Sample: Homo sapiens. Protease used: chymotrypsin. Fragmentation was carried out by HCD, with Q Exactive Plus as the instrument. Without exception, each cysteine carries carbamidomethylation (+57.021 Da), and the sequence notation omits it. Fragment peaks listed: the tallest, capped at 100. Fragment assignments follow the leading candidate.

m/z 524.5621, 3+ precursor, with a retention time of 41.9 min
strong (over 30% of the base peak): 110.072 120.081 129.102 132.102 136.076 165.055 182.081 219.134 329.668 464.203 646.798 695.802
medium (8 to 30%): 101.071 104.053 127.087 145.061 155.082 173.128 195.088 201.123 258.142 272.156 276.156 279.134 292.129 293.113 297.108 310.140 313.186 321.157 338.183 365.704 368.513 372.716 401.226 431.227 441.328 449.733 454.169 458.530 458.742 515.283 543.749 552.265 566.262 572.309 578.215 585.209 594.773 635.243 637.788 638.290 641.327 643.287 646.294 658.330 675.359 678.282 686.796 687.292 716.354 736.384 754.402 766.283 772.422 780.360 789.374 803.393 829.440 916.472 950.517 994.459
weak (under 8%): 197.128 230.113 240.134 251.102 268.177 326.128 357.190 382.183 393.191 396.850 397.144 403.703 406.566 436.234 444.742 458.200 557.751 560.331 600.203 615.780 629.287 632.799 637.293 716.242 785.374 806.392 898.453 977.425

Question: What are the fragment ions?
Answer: 182.081 is y1 +Y, 297.108 is y2 +D, 578.215 is y5 +HGS, 635.243 is y6 +G, 766.283 is y7 +M, 560.331 is b4, 675.359 is b5 +D, 338.183 is b5^2, 806.392 is b6 +M, 403.703 is b6^2, 994.459 is b8 +MG, 566.262 is b9^2 +H, 594.773 is b10^2 +G, 638.290 is b11^2 +S, 695.802 is b12^2 +D, 268.177 is b2-NH3, 272.156 is b4-NH3^2, 658.330 is b5-NH3, 329.668 is b5-NH3^2, 789.374 is b6-NH3, 977.425 is b8-NH3, 557.751 is b9-NH3^2, 629.287 is b11-H2O^2, 686.796 is b12-H2O^2, 687.292 is b12-NH3^2, 326.128 is int(MGH), 397.144 is int(HGSD), 101.071 is imm(Q), 104.053 is imm(M), 110.072 is imm(H), 120.081 is imm(F), 136.076 is imm(Y)

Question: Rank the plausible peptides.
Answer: KRFQDMMGHGSDY
Certainty: 0.99

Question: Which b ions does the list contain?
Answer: b4, b5, b6, b8, b9, b10, b11 and b12.